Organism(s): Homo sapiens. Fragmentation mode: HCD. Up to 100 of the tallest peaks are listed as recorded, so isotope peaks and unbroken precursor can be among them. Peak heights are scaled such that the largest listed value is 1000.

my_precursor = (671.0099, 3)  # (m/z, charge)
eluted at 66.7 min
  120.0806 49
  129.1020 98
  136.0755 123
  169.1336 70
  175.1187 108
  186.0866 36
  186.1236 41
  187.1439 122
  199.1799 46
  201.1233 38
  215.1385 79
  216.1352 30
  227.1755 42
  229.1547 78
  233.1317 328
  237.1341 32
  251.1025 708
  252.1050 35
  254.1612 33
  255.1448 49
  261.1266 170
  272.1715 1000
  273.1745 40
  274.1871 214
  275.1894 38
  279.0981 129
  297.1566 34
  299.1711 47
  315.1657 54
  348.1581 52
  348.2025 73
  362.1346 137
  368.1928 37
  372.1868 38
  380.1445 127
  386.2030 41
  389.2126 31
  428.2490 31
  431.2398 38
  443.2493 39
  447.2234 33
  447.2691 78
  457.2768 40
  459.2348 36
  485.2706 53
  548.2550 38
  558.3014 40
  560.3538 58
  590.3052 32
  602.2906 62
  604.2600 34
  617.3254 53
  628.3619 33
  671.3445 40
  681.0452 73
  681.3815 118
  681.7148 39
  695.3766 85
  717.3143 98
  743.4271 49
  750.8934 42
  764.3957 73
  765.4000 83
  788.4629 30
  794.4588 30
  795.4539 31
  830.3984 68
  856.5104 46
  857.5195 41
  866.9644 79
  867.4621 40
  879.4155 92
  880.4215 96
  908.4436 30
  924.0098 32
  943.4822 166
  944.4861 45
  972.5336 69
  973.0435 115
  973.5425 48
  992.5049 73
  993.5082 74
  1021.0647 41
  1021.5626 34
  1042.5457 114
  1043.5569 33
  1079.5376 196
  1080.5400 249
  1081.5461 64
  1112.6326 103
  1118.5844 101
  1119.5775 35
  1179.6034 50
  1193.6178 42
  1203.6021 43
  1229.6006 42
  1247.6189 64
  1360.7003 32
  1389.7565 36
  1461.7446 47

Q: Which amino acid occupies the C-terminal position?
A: R (arginine).

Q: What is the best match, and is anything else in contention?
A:
1. DYTLEPLHVLLDSQDPR: confident, 99%

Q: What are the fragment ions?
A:
y1+ 175.1187
y2+ 272.1715
y5+ 602.2906
y6+ 717.3143
y7+ 830.3984
y8+ 943.4822
y9+ 1042.5457
y10+ 1179.6034
y10++ 590.3052
y12+ 1389.7565
y12++ 695.3766
y15++ 866.9644
b2+ 279.0981
b3+ 380.1445
y2-H2O+ 254.1612
y2-NH3+ 255.1448
y13-H2O++ 750.8934
b3-H2O+ 362.1346
b5-H2O+ 604.2600
a2+ 251.1025
int(TL-CO) 187.1439
int(LL-CO) 199.1799
int(TL) 215.1385
int(LL) 227.1755
int(HV) 237.1341
int(PLH) 348.2025
int(PLHV) 447.2691
int(PLHVL) 560.3538
immonium Y 136.0755
a2+ isotope 252.1050
y2+ isotope 273.1745
y15++ isotope 867.4621
y8+ isotope 944.4861
y9+ isotope 1043.5569